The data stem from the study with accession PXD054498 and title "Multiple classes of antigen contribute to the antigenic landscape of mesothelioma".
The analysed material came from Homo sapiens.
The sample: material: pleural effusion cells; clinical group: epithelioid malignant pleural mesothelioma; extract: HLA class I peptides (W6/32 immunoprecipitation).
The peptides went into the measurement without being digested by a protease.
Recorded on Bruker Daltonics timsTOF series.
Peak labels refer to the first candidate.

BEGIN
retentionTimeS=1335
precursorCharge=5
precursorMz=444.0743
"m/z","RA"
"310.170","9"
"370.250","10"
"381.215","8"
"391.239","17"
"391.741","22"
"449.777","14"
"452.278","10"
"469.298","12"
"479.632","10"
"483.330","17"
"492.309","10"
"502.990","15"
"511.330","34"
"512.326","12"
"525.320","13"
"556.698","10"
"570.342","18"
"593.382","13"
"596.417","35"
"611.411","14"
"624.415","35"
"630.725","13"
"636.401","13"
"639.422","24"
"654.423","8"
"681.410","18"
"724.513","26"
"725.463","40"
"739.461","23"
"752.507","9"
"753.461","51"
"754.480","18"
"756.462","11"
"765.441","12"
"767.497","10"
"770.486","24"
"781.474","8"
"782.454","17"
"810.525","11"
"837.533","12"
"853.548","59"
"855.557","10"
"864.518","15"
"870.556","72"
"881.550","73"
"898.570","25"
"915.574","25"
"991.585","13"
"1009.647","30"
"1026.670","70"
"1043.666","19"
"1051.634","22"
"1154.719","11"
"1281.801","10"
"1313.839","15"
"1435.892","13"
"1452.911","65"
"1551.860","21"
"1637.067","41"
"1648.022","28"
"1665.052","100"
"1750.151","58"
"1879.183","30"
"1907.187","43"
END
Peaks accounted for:
y2 310.170
b7-18^2+ 391.239
b7-17^2+ 391.741
b8^2+ 449.777
b4-17 452.278
b4 469.298
b5 570.342
b16^3+ 593.382
b17^3+ 636.401
b6-17 681.410
parent^3+ 739.461
b14-18^2+ 767.497
b7-18 781.474
b7-17 782.454
a8 870.556
b8-17 881.550
b8 898.570
y8 991.585
b9-17 1009.647
b9 1026.670
b10 1154.719
b13-17 1435.892
b13 1452.911
a15 1637.067
b15-17 1648.022
b15 1665.052
a17 1879.183
b17 1907.187
Suggested sequence: GRVRTKTVKKAARVIIEKY - 99%
PTMs: none; Chemical formula: C99H178N32O25; Theoretical neutral mass: 2215.3641 Da; Matched intensity: 53%; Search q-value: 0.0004; From protein: Small ribosomal subunit protein eS17 (RPS17, P08708); Position in protein: 2-20; Species: Homo sapiens